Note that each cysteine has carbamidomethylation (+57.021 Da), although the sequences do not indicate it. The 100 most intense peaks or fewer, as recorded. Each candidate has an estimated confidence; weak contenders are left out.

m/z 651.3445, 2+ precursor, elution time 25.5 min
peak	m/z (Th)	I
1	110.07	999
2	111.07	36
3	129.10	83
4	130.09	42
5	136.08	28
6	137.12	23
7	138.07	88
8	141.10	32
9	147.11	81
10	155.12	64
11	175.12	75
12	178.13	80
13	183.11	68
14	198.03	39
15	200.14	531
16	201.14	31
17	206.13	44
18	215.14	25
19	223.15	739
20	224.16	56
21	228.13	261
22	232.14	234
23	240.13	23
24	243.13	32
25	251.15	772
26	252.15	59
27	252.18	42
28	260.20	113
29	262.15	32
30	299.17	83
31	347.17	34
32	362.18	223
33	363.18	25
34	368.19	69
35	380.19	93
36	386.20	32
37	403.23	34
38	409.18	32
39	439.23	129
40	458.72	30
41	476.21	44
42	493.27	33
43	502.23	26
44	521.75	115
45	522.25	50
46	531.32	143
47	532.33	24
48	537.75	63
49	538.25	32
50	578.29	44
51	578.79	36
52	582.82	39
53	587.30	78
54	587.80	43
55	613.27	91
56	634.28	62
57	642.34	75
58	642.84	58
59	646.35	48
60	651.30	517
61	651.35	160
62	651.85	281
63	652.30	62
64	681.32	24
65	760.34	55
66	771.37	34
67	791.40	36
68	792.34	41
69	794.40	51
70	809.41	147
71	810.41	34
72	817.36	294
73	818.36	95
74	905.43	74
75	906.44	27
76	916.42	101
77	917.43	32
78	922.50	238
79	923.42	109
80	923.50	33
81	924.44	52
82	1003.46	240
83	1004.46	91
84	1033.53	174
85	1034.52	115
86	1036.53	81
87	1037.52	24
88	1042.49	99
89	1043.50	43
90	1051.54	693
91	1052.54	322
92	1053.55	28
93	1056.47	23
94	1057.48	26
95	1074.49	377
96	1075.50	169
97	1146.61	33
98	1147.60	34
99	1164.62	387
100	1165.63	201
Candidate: HLELYDRDLK [0.99]
PTMs: none | Chemical formula: C58H92N16O18 | Precursor error: -2.4 ppm | Bonds covered: 8 of 9 | Species: Homo sapiens | Observed mass: 1300.674 Da | Residues the ladder does not order: R7-D8
Ions assigned: [(147.11, "y1"), (260.20, "y2"), (531.32, "y4"), (646.35, "y5"), (809.41, "y6"), (922.50, "y7"), (1051.54, "y8"), (1164.62, "y9"), (582.82, "y9++"), (251.15, "b2"), (380.19, "b3"), (493.27, "b4"), (771.37, "b6"), (1042.49, "b8"), (521.75, "b8++"), (578.29, "b9++"), (129.10, "y1-H2O"), (130.09, "y1-NH3"), (791.40, "y6-H2O"), (1033.53, "y8-H2O"), (1146.61, "y9-H2O"), (1147.60, "y9-NH3"), (362.18, "b3-H2O"), (223.15, "a2"), (642.34, "prec-H2O++"), (215.14, "int LE-CO"), (243.13, "int LE"), (110.07, "imm H"), (136.08, "imm Y"), (111.07, "imm H iso1"), (224.16, "a2 iso1"), (252.15, "b2 iso1"), (363.18, "b3-H2O iso1"), (522.25, "b8++ iso1"), (532.33, "y4 iso1"), (578.79, "b9++ iso1"), (642.84, "prec-H2O++ iso1"), (810.41, "y6 iso1"), (923.50, "y7 iso1"), (1034.52, "y8-H2O iso1"), (1043.50, "b8 iso1"), (1052.54, "y8 iso1"), (1053.55, "y8 iso2"), (1165.63, "y9 iso1")]
Likely interfering peptide: NIASVGFHEDGR (2+), giving y1 175.12, b2 228.13, y2 232.14, b3 299.17, y3 347.17, b4 386.20, y4 476.21, y5 613.27, y6 760.34, y7 817.36, y8 916.42, y9 1003.46, y10 1074.49

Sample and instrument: Sample organism: Homo sapiens. The digestion used trypsin. Fragmented by HCD.